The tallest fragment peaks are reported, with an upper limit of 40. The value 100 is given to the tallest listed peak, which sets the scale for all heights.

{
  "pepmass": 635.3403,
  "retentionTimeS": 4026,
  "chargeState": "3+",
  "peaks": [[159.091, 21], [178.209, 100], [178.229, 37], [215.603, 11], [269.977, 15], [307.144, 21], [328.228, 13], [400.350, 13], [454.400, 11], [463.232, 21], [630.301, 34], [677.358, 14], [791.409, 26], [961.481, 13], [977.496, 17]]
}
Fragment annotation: 791.41 -> y7, 463.23 -> y4, 307.14 -> y2, 159.09 -> imm W, 977.50 -> y8, 677.36 -> y6
Proposed sequence: DK(gg)TIK(gg)LWNTLGVC(cam)K (possible)
Observed mass: 1902.999 Da

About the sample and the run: Taxon: Homo sapiens. The sample: strain: HEK293T; material: cells; genotype: mysterin RING finger and RZ finger mutant (H4014N/H4509A) overexpression; extract: K-ε-GG ubiquitin remnant peptide enrichment. The proteins had been digested by trypsin. Fragmentation: HCD; instrument: Orbitrap Fusion Lumos.